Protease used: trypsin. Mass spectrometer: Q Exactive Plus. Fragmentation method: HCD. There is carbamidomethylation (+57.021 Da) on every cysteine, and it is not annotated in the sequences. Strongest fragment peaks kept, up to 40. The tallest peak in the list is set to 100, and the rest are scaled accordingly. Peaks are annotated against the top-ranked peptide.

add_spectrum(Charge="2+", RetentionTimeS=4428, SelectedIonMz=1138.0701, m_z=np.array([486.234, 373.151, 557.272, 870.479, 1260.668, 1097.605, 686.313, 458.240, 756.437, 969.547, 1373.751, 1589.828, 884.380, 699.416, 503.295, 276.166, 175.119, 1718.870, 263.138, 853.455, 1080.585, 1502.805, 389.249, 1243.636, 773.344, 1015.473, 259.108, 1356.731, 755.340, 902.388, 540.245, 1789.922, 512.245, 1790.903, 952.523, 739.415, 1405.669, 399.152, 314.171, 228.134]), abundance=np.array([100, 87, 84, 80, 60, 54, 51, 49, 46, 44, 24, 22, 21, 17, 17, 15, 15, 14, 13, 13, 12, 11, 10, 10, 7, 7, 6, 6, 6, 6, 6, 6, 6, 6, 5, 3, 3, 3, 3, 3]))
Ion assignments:
y1	175.119
y2	276.166
y3	389.249
y4	503.295
y6	699.416
y7	756.437
y8	870.479
y9	969.547
y10	1097.605
y11	1260.668
y12	1373.751
y13	1502.805
y16	1789.922
b2	259.108
b3	373.151
b4	486.234
b7	773.344
b8	902.388
b9	1015.473
b12	1405.669
y7-NH3	739.415
y8-NH3	853.455
y9-NH3	952.523
y10-NH3	1080.585
y11-NH3	1243.636
y12-NH3	1356.731
b7-H2O	755.340
b8-H2O	884.380
a4	458.240
int NL	228.134
Suggested sequence: (pyro)-QFNLGETELYQVNGPVNLTR
Estimated confidence: 99%
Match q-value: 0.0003
Precursor neutral mass: 2274.126 Da
Order taken from the database: Q1-F2, G5-T7, P15-V16